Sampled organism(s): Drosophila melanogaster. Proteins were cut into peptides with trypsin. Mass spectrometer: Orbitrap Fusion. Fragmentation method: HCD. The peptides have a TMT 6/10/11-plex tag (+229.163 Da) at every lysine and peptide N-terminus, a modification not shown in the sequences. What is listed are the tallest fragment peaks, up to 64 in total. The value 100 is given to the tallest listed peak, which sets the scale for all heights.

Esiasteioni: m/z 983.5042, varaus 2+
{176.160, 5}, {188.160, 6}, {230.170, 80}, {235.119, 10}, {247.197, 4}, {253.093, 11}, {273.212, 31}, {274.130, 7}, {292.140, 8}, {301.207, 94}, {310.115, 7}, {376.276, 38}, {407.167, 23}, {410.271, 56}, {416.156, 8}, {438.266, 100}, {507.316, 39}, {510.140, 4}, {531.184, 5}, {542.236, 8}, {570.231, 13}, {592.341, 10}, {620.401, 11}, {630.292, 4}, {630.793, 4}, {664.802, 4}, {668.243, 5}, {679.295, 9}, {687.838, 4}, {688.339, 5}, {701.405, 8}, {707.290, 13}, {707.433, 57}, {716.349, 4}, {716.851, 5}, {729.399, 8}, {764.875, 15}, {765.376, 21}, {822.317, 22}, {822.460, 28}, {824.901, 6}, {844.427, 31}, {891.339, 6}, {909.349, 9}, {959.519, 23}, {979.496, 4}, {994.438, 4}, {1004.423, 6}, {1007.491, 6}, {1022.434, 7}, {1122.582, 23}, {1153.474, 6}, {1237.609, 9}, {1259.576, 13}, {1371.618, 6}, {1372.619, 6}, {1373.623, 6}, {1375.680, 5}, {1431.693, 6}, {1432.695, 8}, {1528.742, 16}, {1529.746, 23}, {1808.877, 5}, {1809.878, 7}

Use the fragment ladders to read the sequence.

The precursor has m/z 983.5042 and charge 2+, which gives a neutral mass of 1964.994 Da.

y ladder, read from the C-terminal end, beginning with water plus a proton (19.018):
y1 376.276: +357.258 = K(+229.16)
y2 507.316: +131.040 = M
y3 620.401: +113.085 = L/I
y4 707.433: +87.032 = S
y5 822.460: +115.027 = D
y6 959.519: +137.059 = H
y7 1122.582: +163.063 = Y
y8 1237.609: +115.027 = D
y10 1431.693: +194.084 = perhaps G + H (order unknown)
y11 1528.742: +97.049 = P
Final y -> MH+: 437.26 = perhaps A + H, after taking off the terminal +229.16 (order unknown)

b ions, from the N-terminus, starting at a proton (1.007):
b1 301.207: +300.200 = A with the terminal +229.16
b2 438.266: +137.059 = H
b4 592.341: +154.075 = perhaps G + P (order unknown)
b5 729.399: +137.058 = H
b6 844.427: +115.028 = D
b7 1007.491: +163.064 = Y
b9 1259.576: +252.085 = perhaps D + H (order unknown)

Between the cleavages of b 592.341 and y 1431.693, by the precursor mass: 57.03 = G

AHPGHDYHDSIMK, calculated mass 1964.993 Da, is the peptide that was matched. Caveat: nothing in these steps tells L from I.

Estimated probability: 99%
Fragment annotation: 230.17 is tag ion, 235.12 is int. HP, 253.09 is int. HD, 273.21 is a1, 292.14 is int. HPG, 301.21 is b1, 310.12 is int. GHD, 376.28 is y1, 407.17 is int. PGHD, 410.27 is a2, 416.16 is int. HDY, 438.27 is b2, 507.32 is y2, 531.18 is int. DYHD, 570.23 is int. PGHDY, 592.34 is b4, 620.40 is y3, 630.29 is b9²⁺, 630.79 is b9²⁺ 13C, 664.80 is b10-H2O²⁺, 687.84 is y9²⁺, 688.34 is y9²⁺ 13C, 701.41 is a5, 707.29 is int. PGHDYH, 707.43 is y4, 716.35 is y10²⁺, 716.85 is y10²⁺ 13C, 729.40 is b5, 764.88 is y11²⁺, 765.38 is y11²⁺ 13C, 822.46 is y5, 844.43 is b6, 959.52 is y6, 979.50 is a7, 1007.49 is b7, 1122.58 is y7, 1237.61 is y8, 1259.58 is b9, 1431.69 is y10, 1432.70 is y10 13C, 1528.74 is y11, 1529.75 is y11 13C